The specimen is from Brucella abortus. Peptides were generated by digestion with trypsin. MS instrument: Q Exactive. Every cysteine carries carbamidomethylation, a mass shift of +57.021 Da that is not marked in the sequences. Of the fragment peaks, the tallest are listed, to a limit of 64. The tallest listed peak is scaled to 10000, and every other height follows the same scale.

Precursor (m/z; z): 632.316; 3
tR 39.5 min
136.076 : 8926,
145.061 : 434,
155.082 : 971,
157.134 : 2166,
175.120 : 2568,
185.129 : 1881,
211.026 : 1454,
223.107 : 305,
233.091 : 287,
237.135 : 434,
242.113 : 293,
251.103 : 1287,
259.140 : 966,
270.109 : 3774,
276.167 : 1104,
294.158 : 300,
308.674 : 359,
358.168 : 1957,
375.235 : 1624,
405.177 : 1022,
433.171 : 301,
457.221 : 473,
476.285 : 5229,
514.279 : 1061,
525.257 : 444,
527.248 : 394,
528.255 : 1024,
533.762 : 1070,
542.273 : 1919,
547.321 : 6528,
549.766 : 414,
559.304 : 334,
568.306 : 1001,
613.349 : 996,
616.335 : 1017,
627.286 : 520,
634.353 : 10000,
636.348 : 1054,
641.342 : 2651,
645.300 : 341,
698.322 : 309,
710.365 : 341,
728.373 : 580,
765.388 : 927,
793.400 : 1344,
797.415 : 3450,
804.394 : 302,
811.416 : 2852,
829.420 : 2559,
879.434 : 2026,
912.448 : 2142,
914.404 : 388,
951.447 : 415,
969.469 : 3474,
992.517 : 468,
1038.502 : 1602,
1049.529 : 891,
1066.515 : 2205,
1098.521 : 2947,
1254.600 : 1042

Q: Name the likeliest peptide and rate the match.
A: LAYGHVSTPGDYSATVTR
ID confidence: 99%

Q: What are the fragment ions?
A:
imm Y	136.08
internal PG	155.08
a2	157.13
y1	175.12
b2	185.13
internal YS-CO	223.11
internal YS-H2O	233.09
internal HV	237.14
internal YS	251.10
y2-NH3	259.14
internal PGD	270.11
y2	276.17
internal GHV	294.16
y6-H2O++	308.67
y3	375.24
internal PGDY	433.17
internal YGHV	457.22
y4	476.29
a5	514.28
y10++	533.76
b5	542.27
y5	547.32
b11++	549.77
a6	613.35
y6-H2O	616.34
y6	634.35
b6	641.34
b7-H2O	710.37
b7	728.37
y7	797.42
b8-H2O	811.42
b8	829.42
y8	912.45
y9-H2O	951.45
y9	969.47
y10	1066.52
b11	1098.52
y12	1254.60
Probably co-isolated: SGAGLNENFTVR, 2+, precursor 632.82. Ions: b2 145.06, y5 636.35, y6 765.39, y7 879.43, y8 992.52